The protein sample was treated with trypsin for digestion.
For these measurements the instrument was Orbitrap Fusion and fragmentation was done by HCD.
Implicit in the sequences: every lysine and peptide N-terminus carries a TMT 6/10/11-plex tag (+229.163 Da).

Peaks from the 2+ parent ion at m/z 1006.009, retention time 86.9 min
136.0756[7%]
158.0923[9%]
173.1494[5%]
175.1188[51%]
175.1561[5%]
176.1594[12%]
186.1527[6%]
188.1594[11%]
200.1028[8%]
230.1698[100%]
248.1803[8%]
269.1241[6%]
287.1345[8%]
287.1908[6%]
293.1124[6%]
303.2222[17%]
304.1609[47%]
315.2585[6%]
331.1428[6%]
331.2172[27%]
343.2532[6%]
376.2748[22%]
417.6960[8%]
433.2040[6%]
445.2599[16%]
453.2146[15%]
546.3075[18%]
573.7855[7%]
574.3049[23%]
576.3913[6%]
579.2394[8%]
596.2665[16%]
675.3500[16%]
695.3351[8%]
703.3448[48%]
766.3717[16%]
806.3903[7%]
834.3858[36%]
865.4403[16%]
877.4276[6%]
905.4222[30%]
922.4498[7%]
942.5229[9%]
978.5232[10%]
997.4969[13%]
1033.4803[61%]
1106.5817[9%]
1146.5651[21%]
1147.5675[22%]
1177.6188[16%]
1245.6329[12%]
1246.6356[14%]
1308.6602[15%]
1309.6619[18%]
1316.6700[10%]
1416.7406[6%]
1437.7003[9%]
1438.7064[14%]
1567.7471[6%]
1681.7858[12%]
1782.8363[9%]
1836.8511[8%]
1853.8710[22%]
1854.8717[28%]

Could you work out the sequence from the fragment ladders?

The precursor's neutral mass is 2010.003 Da, given m/z 1006.009 and charge 2+.

From the C-terminus, the y series, with water plus one proton (19.018) as its origin:
y1 175.1188: +156.1010 = R
y2 304.1609: +129.0421 = E
y3 433.2040: +129.0431 = E
y4 596.2665: +163.0625 = Y
y5 695.3351: +99.0686 = V
y6 766.3717: +71.0366 = A
y7 865.4403: +99.0686 = V
y8 978.5232: +113.0829 = L/I
y9 1106.5817: +128.0585 = Q
y10 1177.6188: +71.0371 = A
y11 1308.6602: +131.0414 = M
y12 1437.7003: +129.0401 = E
Difference between MH+ and the last y ion: 573.31 = an unread stretch

b series, read from the N-terminus, starting from a proton (1.007):
b1 331.2172: +330.2099 = T with the terminal +229.16
b2 445.2599: +114.0427 = N
b3 574.3049: +129.0450 = E
b4 703.3448: +129.0399 = E
b5 834.3858: +131.0410 = M
b6 905.4222: +71.0364 = A
b7 1033.4803: +128.0581 = Q
b8 1146.5651: +113.0848 = L/I
b9 1245.6329: +99.0678 = V
b10 1316.6700: +71.0371 = A

The sequence assigned to this spectrum is TNEEMAQIVAVYEER, and its computed mass is 2009.993 Da. Note that the steps do not separate L from I.

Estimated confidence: 90%
Marked peaks: 175.1188 y1, 304.1609 y2, 433.2040 y3, 596.2665 y4, 695.3351 y5, 766.3717 y6, 865.4403 y7, 978.5232 y8, 1106.5817 y9, 1177.6188 y10, 1308.6602 y11, 1437.7003 y12, 331.2172 b1, 445.2599 b2, 574.3049 b3, 703.3448 b4, 834.3858 b5, 905.4222 b6, 1033.4803 b7, 1146.5651 b8, 1245.6329 b9, 1316.6700 b10, 158.0923 y1-NH3, 287.1345 y2-NH3, 579.2394 y4-NH3, 303.2222 a1, 546.3075 a3, 675.3500 a4, 806.3903 a5, 877.4276 a6, 997.4969 precursor-NH3^2, 200.1028 internal AQ, 293.1124 internal YE, 331.1428 internal MAQ, 136.0756 Y immonium, 230.1698 cleaved tag, 1147.5675 b8+i, 1246.6356 b9+i, 1309.6619 y11+i, 1438.7064 y12+i